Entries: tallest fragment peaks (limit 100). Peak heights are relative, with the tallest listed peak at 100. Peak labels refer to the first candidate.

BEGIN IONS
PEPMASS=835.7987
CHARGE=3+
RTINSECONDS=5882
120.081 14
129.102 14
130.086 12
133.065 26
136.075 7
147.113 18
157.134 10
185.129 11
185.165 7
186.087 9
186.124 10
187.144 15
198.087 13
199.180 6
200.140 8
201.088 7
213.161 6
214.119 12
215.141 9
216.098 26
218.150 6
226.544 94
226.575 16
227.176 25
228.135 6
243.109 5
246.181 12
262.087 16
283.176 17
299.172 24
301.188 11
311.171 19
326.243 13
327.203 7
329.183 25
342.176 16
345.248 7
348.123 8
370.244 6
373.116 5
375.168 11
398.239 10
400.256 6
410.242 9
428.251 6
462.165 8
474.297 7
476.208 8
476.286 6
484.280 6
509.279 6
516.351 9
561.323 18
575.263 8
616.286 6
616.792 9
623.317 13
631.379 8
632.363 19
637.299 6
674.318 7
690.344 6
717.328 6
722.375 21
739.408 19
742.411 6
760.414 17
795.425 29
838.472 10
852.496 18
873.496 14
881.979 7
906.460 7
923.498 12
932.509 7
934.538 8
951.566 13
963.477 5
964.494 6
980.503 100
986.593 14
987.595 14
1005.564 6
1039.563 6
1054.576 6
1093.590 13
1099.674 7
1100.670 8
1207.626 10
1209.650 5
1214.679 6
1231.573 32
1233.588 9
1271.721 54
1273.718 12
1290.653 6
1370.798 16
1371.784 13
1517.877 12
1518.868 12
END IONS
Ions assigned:
120.08	immonium F
129.10	y1-H2O
130.09	y1-NH3
147.11	y1
198.09	b3-H2O
200.14	y2-H2O
216.10	b3
218.15	y2
301.19	a4
311.17	b4-H2O
329.18	b4
370.24	int. GKIA
400.26	a5
410.24	b5-H2O
428.25	b5
516.35	y5
631.38	y6
742.41	y7-H2O
760.41	y7
838.47	y16²⁺
873.50	y8
881.98	y17²⁺
923.50	y18-H2O²⁺
932.51	y18²⁺
986.59	y9
987.60	y9+i
1039.56	y20²⁺
1099.67	y10
1100.67	y10+i
1214.68	y11
1271.72	y12
1370.80	y13
1517.88	y14
1518.87	y14+i
Potential peptides:
1) GGTLVTITSGTFVGDILIEN[Deamidated]GKIAK [0.99]
Molecular formula: C112H189N27O37
Calculated monoisotopic mass: 2504.3738 Da
Error: +0.2 ppm
Bond coverage: 18 of 24
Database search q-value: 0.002
Protein: Amidohydrolase (CBS1_09760, A0ABX5QU55)
Residues: 7-31
Protein's organism: Fervidobacterium changbaicum
Precursor neutral mass: 2504.374 Da
Residues the ladder does not order: G1-T3, T6-I7, G10-T11, G21-I23

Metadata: The specimen is from Fervidobacterium changbaicum. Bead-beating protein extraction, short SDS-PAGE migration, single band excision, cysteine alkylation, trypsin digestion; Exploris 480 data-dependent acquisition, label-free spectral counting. Sample conditions: strain: CBS-1; genome: CP026721. The sample was digested using trypsin. Instrument for these spectra: Orbitrap Exploris 480.